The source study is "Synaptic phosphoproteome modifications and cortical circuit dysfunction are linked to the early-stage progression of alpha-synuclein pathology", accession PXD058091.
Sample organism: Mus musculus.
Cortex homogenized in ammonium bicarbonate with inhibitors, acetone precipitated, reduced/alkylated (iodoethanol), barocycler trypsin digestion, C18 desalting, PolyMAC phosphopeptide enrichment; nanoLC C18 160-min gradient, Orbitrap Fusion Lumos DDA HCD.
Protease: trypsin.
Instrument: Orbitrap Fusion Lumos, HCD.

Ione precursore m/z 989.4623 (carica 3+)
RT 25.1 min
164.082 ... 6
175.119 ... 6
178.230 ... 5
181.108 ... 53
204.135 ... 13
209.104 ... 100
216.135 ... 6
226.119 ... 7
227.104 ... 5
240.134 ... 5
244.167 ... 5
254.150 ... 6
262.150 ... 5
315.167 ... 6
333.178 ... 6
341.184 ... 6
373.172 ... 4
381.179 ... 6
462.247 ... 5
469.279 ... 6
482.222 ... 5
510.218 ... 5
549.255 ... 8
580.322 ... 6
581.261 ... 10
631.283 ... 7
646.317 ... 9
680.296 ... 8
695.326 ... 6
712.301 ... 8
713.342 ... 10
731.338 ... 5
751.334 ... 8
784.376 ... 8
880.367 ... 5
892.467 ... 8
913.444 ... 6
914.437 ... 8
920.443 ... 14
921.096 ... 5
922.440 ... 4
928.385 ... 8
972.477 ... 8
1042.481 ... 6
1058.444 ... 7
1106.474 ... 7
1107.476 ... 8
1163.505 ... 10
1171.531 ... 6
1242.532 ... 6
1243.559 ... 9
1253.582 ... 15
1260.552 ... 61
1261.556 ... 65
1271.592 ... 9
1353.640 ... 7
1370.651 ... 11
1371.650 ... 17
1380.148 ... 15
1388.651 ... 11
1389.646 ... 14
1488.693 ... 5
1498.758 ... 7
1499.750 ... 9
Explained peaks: {"204.14": "y2", "333.18": "y3", "549.26": "y5", "680.30": "y6", "751.33": "y7", "880.37": "y8", "1106.47": "y10", "1163.51": "y11", "1260.55": "y12", "1388.65": "y13", "209.10": "b2", "462.25": "b5", "315.17": "y3-H2O", "1242.53": "y12-H2O", "1370.65": "y13-H2O", "914.44": "y17-H2O^2+", "731.34": "b14-H2O^2+", "922.44": "b18-NH3^2+", "181.11": "a2", "216.14": "internal-SK", "226.12": "internal-APG", "227.10": "internal-PE", "254.15": "internal-PGV", "341.18": "internal-PGVS", "373.17": "internal-KED", "381.18": "internal-PGPE", "469.28": "internal-PGVSK", "581.26": "internal-PGPEEA", "1107.48": "y10 M+1", "1261.56": "y12 M+1", "1371.65": "y13-H2O M+1", "1389.65": "y13 M+1"}
Suggested sequence: HAPGVSKEDAEEQTVKPGPEEAMSEEGK, very likely
Mods: none
Precursor mass error: +1.3 ppm
Explained intensity: 67%
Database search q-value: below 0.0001
From protein: Microtubule-associated protein 1A (Map1a, Q9QYR6)
Position in protein: 1029-1056
Order not fixed by the main ion series: H1-A2, P3-V5, S6-V15, P19-E20, S24-E25, G27-K28